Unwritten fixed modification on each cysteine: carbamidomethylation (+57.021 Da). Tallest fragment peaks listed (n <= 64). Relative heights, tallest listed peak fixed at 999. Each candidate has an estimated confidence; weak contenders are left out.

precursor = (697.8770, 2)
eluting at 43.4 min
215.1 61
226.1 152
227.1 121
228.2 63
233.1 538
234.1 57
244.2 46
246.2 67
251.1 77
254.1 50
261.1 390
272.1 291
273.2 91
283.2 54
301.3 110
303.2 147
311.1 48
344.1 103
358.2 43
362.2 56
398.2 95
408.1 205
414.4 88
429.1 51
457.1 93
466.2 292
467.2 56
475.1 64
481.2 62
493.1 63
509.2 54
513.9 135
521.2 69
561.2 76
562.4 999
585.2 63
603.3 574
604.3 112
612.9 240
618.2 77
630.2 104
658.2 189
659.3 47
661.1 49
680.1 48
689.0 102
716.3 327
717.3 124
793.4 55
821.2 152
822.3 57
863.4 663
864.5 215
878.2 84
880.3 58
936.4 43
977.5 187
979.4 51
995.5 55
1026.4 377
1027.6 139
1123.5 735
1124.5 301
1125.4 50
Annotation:
246.2,y2 +VK
303.2,y3 +G
466.2,y4 +Y
603.3,y5 +H
716.3,y6 +L
863.4,y7 +F
1026.4,y8 +Y
513.9,y8++
1123.5,y9 +P
562.4,y9++
612.9,y10++ +T
272.1,b3 +GLT
585.2,y5-H2O
254.1,b3-H2O
244.2,a3
689.0,parent-H2O++
467.2,y4 13C
604.3,y5 13C
717.3,y6 13C
864.5,y7 13C
1027.6,y8 13C
1124.5,y9 13C
Assignment: GLTPYFLHYGVK (secure)
Modified residues: none
Formula: C69H99N15O16
Monoisotopic mass: 1393.7394 Da
Precursor error: +0.0 ppm
Source protein: ESX secretion system protein YukC (yukC, P71070)
Location: 119-130
Measured neutral mass: 1393.739 Da
Residues the ladder does not order: G1-L2, V11-K12

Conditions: The biological material was derived from Bacillus subtilis subsp. subtilis NCIB 3610 = ATCC 6051 = DSM 10. Sample conditions: strain: NCIB 3610; material: pellicle biofilm cells; time: 32 h. The digest was prepared with trypsin. These are HCD spectra. Fragments were measured at unit resolution, so match them within 0.5 m/z.